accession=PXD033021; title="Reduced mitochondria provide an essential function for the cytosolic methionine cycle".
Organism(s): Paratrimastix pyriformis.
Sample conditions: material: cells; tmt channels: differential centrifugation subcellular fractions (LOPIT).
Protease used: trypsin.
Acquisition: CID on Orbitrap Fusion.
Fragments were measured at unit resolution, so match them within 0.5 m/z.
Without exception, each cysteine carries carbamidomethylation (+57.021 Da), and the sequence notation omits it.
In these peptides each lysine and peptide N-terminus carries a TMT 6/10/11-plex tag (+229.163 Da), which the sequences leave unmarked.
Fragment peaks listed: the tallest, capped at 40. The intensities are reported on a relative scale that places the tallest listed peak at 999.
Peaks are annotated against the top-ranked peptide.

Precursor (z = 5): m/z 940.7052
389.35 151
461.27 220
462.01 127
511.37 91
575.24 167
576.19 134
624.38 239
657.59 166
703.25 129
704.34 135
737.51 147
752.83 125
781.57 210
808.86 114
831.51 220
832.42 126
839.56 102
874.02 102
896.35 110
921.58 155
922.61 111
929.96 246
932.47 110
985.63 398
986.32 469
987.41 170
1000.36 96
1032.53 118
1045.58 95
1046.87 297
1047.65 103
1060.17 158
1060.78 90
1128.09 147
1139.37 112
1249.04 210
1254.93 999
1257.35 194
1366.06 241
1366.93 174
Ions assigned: y3+ +TIR (389.35); y5+ +GE (575.24); y6+ +Q (703.25); y7+ +Q (831.51); y8+ +T (932.47); y9+ +L (1045.58); y13++ (752.83); y14++ +G (781.57); y16++ +ET (896.35); y26++ (1366.06); b3+ +API (511.37); b4+ +L (624.38); b5+ +I (737.51); b14++ (985.63); b7-H2O+ (921.58); y7+ iso1 (832.42); b7-H2O+ iso1 (922.61)
Rank 1: APILITTPMVQSMKPGSVIVDLASETGGNCQLTQQGETIR [fairly high, 90%]
Mods: only the fixed ones; Chemical formula: C196[13C]8H346N52[15N]2O65S3; Theoretical neutral mass: 4698.4800 Da; Mass error: +2.0 ppm; Share of listed intensity explained: 38%; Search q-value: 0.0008; Species: Paratrimastix pyriformis; Observed mass: 4698.490 Da